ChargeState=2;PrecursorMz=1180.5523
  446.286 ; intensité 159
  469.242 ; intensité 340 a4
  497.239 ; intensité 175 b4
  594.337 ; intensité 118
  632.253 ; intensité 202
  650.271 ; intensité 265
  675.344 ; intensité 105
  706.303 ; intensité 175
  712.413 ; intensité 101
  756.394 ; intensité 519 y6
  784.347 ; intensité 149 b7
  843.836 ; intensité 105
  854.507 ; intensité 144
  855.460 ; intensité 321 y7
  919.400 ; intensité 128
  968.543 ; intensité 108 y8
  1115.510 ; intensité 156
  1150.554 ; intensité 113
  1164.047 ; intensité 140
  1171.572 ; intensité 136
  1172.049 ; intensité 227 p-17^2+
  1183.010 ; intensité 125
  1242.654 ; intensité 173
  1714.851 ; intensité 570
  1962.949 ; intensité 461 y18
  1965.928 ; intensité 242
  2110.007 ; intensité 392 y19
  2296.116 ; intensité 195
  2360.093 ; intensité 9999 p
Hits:
  YSFVGETGDYSADIVYM[Oxidation]VLSK (prob. 90%)
Mods: oxidation on M17
Monoisotopic mass: 2359.0930 Da
Error: -1.2 ppm
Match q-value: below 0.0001
Residues the ladder does not order: Y1-S2, G5-T7, G8-D13, Y16-K21

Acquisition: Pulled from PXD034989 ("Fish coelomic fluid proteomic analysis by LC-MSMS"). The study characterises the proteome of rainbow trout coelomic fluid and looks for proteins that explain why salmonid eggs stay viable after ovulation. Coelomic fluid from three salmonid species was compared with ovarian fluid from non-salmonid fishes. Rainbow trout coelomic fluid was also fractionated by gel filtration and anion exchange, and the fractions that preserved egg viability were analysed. The proteins had been digested by trypsin. The measurements were made on timsTOF Pro.